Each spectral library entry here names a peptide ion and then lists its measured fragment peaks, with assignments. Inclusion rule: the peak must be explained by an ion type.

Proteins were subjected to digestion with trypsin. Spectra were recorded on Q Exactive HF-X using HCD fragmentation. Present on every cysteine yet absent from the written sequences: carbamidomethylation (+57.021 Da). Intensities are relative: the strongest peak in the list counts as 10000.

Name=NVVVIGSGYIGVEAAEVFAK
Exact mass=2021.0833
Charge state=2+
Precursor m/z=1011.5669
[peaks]
120.083 (520) Imm-F,
129.104 (355) y(1)-H2O,
136.078 (329) Imm-Y,
147.115 (488) y(1),
171.151 (255) VV-CO internal,
185.167 (277) VI-CO internal,
186.126 (2998) a(2),
199.147 (775) VV internal,
213.163 (271) VI internal,
214.122 (5669) b(2),
218.153 (449) y(2),
285.196 (681) a(3),
296.164 (226) b(3)-NH3,
313.191 (10000) b(3),
365.223 (1085) y(3),
384.266 (343) a(4),
395.232 (429) b(4)-NH3,
412.261 (5620) b(4),
464.291 (743) y(4),
497.350 (312) a(5),
525.348 (874) b(5),
565.340 (260) b(6)-NH3,
582.367 (419) b(6),
593.337 (560) y(5),
664.376 (539) y(6),
669.397 (266) b(7),
708.408 (247) b(8)-H2O,
726.420 (299) b(8),
735.419 (729) y(7),
864.455 (935) y(8),
889.497 (476) b(9),
963.530 (464) y(9),
1020.551 (2983) y(10),
1133.635 (1365) y(11),
1296.702 (762) y(12),
1353.721 (1011) y(13),
1440.760 (1040) y(14),
1497.779 (3687) y(15),
1610.855 (1721) y(16),
1709.932 (688) y(17),
1710.924 (850) y(17) isotope
Conf.: 99%

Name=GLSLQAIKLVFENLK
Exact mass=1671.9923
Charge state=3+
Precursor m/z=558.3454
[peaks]
101.072 (621) Imm-Q,
120.083 (988) Imm-F,
129.104 (2803) y(1)-H2O,
130.088 (625) y(1)-NH3,
143.120 (10000) a(2),
147.115 (1458) y(1),
171.115 (2556) b(2),
173.131 (1570) LS-CO internal,
185.131 (313) AI internal,
200.106 (320) QA internal,
201.126 (804) LS internal,
240.136 (483) b(3)-H2O,
242.153 (482) LQ internal,
258.148 (700) b(3),
260.200 (609) y(2),
277.122 (268) FE internal,
313.193 (458) LQA internal,
325.682 (246) y(5)++,
329.185 (937) SLQ internal,
357.218 (295) y(3)-NH3,
374.244 (650) y(3),
391.165 (432) FEN internal,
400.224 (1530) SLQA internal,
495.808 (693) y(8)++,
503.289 (864) y(4),
552.342 (634) y(9)++,
587.872 (621) y(10)++,
588.371 (627) y(10)++ isotope,
642.893 (805) y(11)-H2O++,
643.394 (1463) y(11)-NH3++,
650.360 (2878) y(5),
651.903 (1395) y(11)++,
683.415 (301) b(7),
708.442 (1087) y(12)++,
743.444 (473) y(13)-NH3++,
749.429 (1449) y(6),
751.960 (5886) y(13)++,
844.503 (298) y(7)-H2O,
862.507 (1581) y(7),
924.601 (361) b(9),
990.605 (1544) y(8),
1103.688 (738) y(9),
1174.730 (536) y(10),
1175.735 (544) y(10) isotope
Conf.: 99%

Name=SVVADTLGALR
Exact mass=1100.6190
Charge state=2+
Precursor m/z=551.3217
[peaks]
143.120 (1243) VA-CO internal,
159.115 (10000) a(2),
171.115 (1348) VA internal,
175.121 (1492) y(1),
187.110 (8359) b(2),
286.143 (757) VAD internal,
286.179 (2532) b(3),
288.206 (434) y(2),
416.267 (2886) y(4),
529.352 (1411) y(5),
630.401 (3118) y(6),
727.420 (714) y(7)-H2O,
745.430 (4775) y(7),
798.455 (436) y(8)-H2O,
816.468 (7393) y(8),
915.537 (6162) y(9)
Conf.: 90%

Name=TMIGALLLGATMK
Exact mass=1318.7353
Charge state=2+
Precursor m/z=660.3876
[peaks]
104.054 (689) Imm-M,
129.104 (1084) y(1)-H2O,
130.088 (685) y(1)-NH3,
143.120 (659) IG-CO internal,
147.115 (1941) y(1),
171.116 (1269) IG internal,
173.094 (621) AT internal,
205.103 (10000) a(2),
233.098 (9516) b(2),
242.152 (1222) IGA internal,
278.157 (834) y(2),
355.241 (1113) IGAL internal,
379.208 (1155) y(3),
450.244 (1172) y(4),
456.232 (771) b(5)-H2O,
507.268 (3332) y(5),
569.322 (796) b(6)-H2O,
587.331 (826) b(6),
620.349 (2882) y(6),
733.440 (4155) y(7),
846.518 (2741) y(8),
917.552 (1201) y(9),
974.579 (7567) y(10),
1087.669 (4978) y(11)
Conf.: 99%